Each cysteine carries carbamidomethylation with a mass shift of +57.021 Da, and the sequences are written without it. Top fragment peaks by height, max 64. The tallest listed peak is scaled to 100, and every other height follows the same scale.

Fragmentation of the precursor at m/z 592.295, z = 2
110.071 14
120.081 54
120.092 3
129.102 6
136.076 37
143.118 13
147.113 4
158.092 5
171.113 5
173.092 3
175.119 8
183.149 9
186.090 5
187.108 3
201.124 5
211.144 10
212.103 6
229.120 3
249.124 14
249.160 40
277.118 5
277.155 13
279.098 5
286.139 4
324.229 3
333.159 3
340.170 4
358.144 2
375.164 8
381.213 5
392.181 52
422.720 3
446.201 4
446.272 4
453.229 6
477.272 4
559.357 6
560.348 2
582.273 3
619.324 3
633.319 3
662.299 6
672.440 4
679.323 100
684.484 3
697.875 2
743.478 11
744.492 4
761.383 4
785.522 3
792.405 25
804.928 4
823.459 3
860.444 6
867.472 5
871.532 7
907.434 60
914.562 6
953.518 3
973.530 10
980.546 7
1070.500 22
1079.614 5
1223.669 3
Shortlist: {"IYDIPEMFR": "99%"}
Intensity explained: 68%
Bonds covered: 7 of 8
Source protein: Acetyl-CoA carboxylase 1 (ACACA, Q13085)
Location: 1598-1606
Species: Homo sapiens
Measured neutral mass: 1182.575 Da
Cleavage: one end was not made by the enzyme
Ion assignments:
y1	175.119
y3	453.229
y4	582.273
y5	679.323
y5^2	340.170
y6	792.405
y7	907.434
y8	1070.500
b2	277.155
b3	392.181
y1-NH3	158.092
y5-NH3	662.299
a2	249.160
IP-CO internal	183.149
DI-CO internal	201.124
IP internal	211.144
DI internal	229.120
YD internal	279.098
PEM internal	358.144
Imm-F	120.081
Imm-Y	136.076

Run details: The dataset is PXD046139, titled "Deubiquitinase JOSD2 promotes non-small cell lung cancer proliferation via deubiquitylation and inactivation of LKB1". The sample comes from Homo sapiens. Recorded for this sample: material: cell lysate affinity pull-down. Cleavage enzyme: trypsin. Run on Q Exactive Plus, fragmented with HCD.